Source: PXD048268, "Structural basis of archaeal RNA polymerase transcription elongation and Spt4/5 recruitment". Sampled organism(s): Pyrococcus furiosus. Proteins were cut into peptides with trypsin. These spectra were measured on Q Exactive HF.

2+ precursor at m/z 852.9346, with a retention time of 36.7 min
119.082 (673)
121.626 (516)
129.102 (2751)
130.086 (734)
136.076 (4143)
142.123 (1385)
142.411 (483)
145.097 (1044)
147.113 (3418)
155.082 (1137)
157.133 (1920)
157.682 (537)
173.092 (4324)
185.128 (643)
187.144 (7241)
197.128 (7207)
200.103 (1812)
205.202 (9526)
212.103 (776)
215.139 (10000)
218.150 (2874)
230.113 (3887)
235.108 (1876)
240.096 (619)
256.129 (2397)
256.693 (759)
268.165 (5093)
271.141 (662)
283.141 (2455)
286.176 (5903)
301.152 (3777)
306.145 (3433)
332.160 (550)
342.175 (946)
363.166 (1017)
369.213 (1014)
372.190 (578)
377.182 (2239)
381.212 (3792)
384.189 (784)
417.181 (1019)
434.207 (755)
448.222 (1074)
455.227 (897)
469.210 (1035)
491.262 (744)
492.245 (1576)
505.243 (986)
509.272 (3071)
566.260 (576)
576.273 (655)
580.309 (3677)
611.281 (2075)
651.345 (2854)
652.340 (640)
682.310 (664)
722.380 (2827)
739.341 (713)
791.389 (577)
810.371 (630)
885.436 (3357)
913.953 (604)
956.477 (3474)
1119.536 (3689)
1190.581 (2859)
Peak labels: 215.139 b2+, 187.144 a2+, 197.128 b2-H2O+, 286.176 b3+, 268.165 b3-H2O+, 173.092 int. TA, 136.076 imm. Y, 230.113 int. TQ, 381.212 y3+, 301.152 int. ATQ, 1119.536 y10+, 580.309 y5+, 956.477 y9+, 306.145 int. AYA, 147.113 y1+, 885.436 y8+, 509.272 y4+, 218.150 y2+, 1190.581 y11+, 651.345 y6+, 722.380 y7+, 129.102 y1-H2O+, 283.141 int. ATQ-H2O, 377.182 int. AYAA, 235.108 int. AY, 200.103 int. QA, 492.245 y4-NH3+, 155.082 int. TA-H2O, 145.097 int. TA-CO, 469.210 int. AYAY, 363.166 int. QAY, 369.213 b4-H2O+, 342.175 int. AAAQ, 212.103 int. TQ-H2O, 491.262 y4-H2O+, 130.086 y1-NH3+, 271.141 int. AAQ, 372.190 int. ATQA
Leading candidate: LTATQAYAYAAAQYAK
Probability: 0.99
Mods: none
Matched intensity: 78%
Cleavages seen: 13 of 15
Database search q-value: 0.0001
Taxon: Pyrococcus furiosus